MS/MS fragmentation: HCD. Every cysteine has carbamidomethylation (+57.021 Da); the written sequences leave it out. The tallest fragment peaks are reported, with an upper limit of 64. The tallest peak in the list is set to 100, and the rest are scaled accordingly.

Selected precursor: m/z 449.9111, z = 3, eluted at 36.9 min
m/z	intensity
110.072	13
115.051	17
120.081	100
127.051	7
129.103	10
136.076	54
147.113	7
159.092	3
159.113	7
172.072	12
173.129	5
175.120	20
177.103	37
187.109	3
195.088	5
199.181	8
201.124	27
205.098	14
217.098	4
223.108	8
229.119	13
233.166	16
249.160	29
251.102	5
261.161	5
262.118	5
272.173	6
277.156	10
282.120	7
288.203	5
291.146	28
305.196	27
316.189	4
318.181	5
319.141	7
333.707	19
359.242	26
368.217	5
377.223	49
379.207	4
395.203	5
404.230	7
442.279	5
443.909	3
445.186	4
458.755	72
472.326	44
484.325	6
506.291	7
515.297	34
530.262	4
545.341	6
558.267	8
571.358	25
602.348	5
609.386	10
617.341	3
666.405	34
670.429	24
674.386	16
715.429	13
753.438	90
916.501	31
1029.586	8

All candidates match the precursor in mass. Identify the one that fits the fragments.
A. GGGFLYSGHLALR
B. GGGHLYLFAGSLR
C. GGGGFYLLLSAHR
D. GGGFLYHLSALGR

Option A, GGGFLYSGHLALR. b and y ions matched in the spectrum: 18 for A, 5 for B, 4 for C and 11 for D.

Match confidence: 0.99
Fragment matches:
ion	m/z
y1 +R	175.120
y2 +L	288.203
y3 +A	359.242
y4 +L	472.326
y5 +H	609.386
y5(2+)	305.196
y6 +G	666.405
y6(2+)	333.707
y7 +S	753.438
y7(2+)	377.223
y8 +Y	916.501
y8(2+)	458.755
y9 +L	1029.586
y9(2+)	515.297
y11(2+) +GF	617.341
b2 +GG	115.051
b3 +G	172.072
b4 +F	319.141
y7-18(2+)	368.217
y9-18(2+)	506.291
a4	291.146
prec-18(3+)	443.909
int(GF-28)	177.103
int(GH)	195.088
int(GF)	205.098
int(YS-28)	223.108
int(FL-28)	233.166
int(LY-28)	249.160
int(YS)	251.102
int(FL)	261.161
int(GGF)	262.118
int(LY)	277.156
int(SGH)	282.120
int(GFL)	318.181
int(GHLA)	379.207
int(SGHL)	395.203
int(YSGH)	445.186
imm(H)	110.072
imm(F)	120.081
imm(Y)	136.076